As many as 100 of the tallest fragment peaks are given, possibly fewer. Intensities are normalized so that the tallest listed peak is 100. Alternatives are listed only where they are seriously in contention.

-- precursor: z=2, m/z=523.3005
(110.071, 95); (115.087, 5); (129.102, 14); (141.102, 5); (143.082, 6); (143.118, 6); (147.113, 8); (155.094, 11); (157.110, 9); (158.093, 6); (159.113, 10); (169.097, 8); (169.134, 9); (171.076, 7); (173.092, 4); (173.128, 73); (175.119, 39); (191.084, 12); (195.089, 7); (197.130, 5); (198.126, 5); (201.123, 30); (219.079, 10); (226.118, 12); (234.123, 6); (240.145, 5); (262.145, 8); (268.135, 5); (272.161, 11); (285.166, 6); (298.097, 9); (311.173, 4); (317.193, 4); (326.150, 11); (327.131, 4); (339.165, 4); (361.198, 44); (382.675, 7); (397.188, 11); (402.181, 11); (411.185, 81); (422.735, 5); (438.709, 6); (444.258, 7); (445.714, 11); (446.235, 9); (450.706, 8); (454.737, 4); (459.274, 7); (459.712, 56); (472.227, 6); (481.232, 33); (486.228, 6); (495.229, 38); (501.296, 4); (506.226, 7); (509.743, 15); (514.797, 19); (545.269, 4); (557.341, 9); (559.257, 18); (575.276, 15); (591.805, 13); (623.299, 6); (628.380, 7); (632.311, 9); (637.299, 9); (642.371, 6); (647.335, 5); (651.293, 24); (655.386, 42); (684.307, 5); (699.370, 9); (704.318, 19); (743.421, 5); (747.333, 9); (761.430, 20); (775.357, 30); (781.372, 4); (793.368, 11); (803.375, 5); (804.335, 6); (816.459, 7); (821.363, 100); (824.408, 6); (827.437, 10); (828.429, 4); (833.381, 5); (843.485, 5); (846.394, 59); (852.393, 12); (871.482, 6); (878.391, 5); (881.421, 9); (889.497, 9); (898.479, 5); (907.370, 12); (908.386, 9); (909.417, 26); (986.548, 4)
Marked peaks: 175.119 (y1), 761.430 (y6), 889.497 (y7), 157.110 (y1-H2O), 642.371 (b5), 871.482 (b7), 158.093 (y1-NH3), 285.166 (b2), 743.421 (b6), 843.485 (a7)
Proposed peptide: RQPFLTQR (very likely, 90%)
Molecular formula: C46H76N16O12
Error: +3.4 ppm
Matched intensity: 8%
Cleavages seen: 5 of 7
From protein: Laminin subunit alpha-4 (LAMA4, A0A3Q1N9E9)
Neutral mass: 1044.586 Da
Residues the ladder does not order: P3-L5

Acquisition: Species: Bos taurus. Enzyme: trypsin. Peptides were fragmented with HCD and the spectra were recorded on Q Exactive HF.